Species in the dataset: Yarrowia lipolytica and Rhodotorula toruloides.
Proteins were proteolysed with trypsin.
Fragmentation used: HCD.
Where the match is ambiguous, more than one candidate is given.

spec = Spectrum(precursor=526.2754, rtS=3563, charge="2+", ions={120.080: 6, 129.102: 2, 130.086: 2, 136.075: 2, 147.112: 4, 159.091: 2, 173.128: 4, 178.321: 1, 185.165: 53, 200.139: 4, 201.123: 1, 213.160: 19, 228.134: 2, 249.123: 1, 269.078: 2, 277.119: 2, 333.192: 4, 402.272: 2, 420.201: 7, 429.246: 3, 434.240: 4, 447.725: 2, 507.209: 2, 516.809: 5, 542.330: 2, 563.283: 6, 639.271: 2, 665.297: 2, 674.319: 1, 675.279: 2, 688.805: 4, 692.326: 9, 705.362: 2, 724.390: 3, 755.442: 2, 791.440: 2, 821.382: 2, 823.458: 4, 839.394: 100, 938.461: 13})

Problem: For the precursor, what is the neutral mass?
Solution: Take the m/z, subtract 1.00728, multiply what remains by 2, and you get 1050.536 Da.

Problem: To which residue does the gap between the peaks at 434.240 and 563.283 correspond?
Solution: The distance between the peaks is 129.043, which fits the residue mass of glutamate (E), 129.043.

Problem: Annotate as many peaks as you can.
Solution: 147.112 [y1], 333.192 [y2], 434.240 [y3], 563.283 [y4], 692.326 [y5], 839.394 [y6], 420.201 [y6^2], 938.461 [y7], 213.160 [b2], 129.102 [y1-H2O], 130.086 [y1-NH3], 674.319 [y5-H2O], 821.382 [y6-H2O], 185.165 [a2], 249.123 [int. FE-CO], 277.119 [int. FE], 507.209 [int. FEET], 120.080 [Imm-F], 159.091 [Imm-W]

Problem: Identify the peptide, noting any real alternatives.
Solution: {"LVFEETWK": "99%"}

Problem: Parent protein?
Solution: RHTO0S04e12332g1_1 (RHTO0S_04e12332g, A0A061AQV2, Rhodotorula toruloides), residues 381 to 388; number of other genes with the same peptide: 2.

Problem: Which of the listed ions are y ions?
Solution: y1, y2, y3, y4, y5, y6 and y7.

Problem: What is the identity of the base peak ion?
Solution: m/z 839.394: y6, the last 6 residues (FEETWK), charge 1+.

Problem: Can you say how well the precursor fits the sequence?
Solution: The m/z should be 526.2766 in theory, so the error is -2.2 ppm.